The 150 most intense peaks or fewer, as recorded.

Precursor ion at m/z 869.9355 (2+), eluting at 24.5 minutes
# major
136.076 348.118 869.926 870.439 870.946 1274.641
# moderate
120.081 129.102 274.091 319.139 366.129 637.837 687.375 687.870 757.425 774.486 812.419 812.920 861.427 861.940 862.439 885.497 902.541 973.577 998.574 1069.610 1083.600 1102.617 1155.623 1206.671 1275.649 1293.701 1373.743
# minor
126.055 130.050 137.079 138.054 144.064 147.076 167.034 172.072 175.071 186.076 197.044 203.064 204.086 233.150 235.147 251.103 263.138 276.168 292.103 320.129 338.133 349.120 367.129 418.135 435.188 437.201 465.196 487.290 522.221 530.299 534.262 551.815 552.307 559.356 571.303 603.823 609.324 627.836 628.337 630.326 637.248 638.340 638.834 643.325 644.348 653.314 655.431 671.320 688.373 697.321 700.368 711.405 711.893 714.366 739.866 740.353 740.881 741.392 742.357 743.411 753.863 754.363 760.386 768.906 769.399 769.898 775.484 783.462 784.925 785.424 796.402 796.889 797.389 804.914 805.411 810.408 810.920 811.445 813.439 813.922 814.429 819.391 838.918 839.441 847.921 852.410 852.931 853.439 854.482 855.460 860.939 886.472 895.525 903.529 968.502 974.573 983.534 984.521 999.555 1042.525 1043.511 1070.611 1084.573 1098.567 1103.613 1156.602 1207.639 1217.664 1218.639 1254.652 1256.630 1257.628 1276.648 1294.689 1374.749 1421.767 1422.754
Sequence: DSYVGDEAQSKRGILT (prob. 0.99)
Calculated mass: 1737.8533 Da | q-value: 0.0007 | Observed mass: 1737.856 Da | Order taken from the database: S10-K11, R12-G13
Ions assigned: 870.439 is prec 2+ 13C | 869.926 is prec 2+ | 870.946 is prec 2+ 13C2 | 136.076 is Imm-Y | 348.118 is b3-H2O | 366.129 is b3 | 861.940 is prec-NH3 2+ 13C | 687.375 is y13 2+ | 861.427 is prec-NH3 2+ | 862.439 is prec-NH3 2+ 13C2 | 973.577 is y9 | 1102.617 is y10 | 637.837 is y12 2+ | 885.497 is y8-NH3 | 774.486 is y7 | 812.419 is y15 2+ | 1373.743 is y13 | 687.870 is y13 2+ 13C | 902.541 is y8 | 812.920 is y15 2+ 13C | 638.340 is y12 2+ 13C | 768.906 is y14 2+ | 465.196 is b4 | 1217.664 is y11 | 769.399 is y14 2+ 13C | 860.939 is prec-H2O 2+ | 349.120 is b3-H2O 13C | 1374.749 is y13 13C | 1103.613 is y10 13C | 551.815 is y10 2+ | 974.573 is y9 13C | 559.356 is y5 | 810.408 is b15 2+ | 235.147 is YV-CO internal | 638.834 is y12 2+ 13C2 | 367.129 is b3 13C | 753.863 is b14 2+ | 203.064 is b2 | 810.920 is b15 2+ 13C | 775.484 is y7 13C | 903.529 is y8 13C | 1257.628 is y12-NH3 | 437.201 is a4 | 688.373 is y13 2+ 13C2 | 338.133 is a3 | 754.363 is b14 2+ 13C | 137.079 is Imm-Y 13C | 609.324 is y11 2+ | 251.103 is SY internal | 233.150 is y2 | 263.138 is YV internal | 175.071 is a2 | 637.248 is b6 | 697.321 is b13 2+ | 435.188 is YVGD internal | 760.386 is y14-NH3 2+ | 522.221 is b5 | 769.898 is y14 2+ 13C2 | 487.290 is y9 2+
Probable second peptide in the scan: NGFKSHALQLNNRQI (2+), giving 172.072 is b2 | 319.139 is b3 | 530.299 is y4 | 534.262 is b5 | 644.348 is y5 | 671.320 is b6 | 742.357 is b7 | 757.425 is y6 | 998.574 is y8 | 1069.610 is y9 | 1206.671 is y10 | 1293.701 is y11

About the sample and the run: Source species: Homo sapiens. Conditions of this sample: material: blood serum; clinical group: healthy; extract: endogenous peptides (below 10 kDa ultrafiltrate, C18 desalted). These are peptides measured without any protease digest. Spectra from Q Exactive HF.